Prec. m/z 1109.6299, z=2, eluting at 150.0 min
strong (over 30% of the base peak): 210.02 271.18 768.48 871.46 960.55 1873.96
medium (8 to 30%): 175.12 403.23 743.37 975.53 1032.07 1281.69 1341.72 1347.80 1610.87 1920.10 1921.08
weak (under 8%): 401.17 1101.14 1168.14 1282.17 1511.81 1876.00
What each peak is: 175.12 y1; 403.23 y3; 743.37 y7; 871.46 y8; 960.55 y18^2+; 1341.72 y12; 1347.80 b14; 1511.81 y14; 1610.87 y15; 1920.10 y18
Candidate: AAGVPLVVAVNKIDKPGADLDR (tentative, 45%); alternatively AAGVPLVVAVNKIDKPGADIDR (tentative, 45%)

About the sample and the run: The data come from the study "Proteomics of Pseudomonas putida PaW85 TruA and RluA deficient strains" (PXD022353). Taxon: Pseudomonas putida KT2440. The sample: strain: PaW85 (KT2440 isogenic); material: whole cells; genotype: rluA deletion; medium: M9 glucose + casamino acids; time: mid-log phase. Proteins were subjected to digestion with trypsin. Instrument: LTQ Orbitrap XL.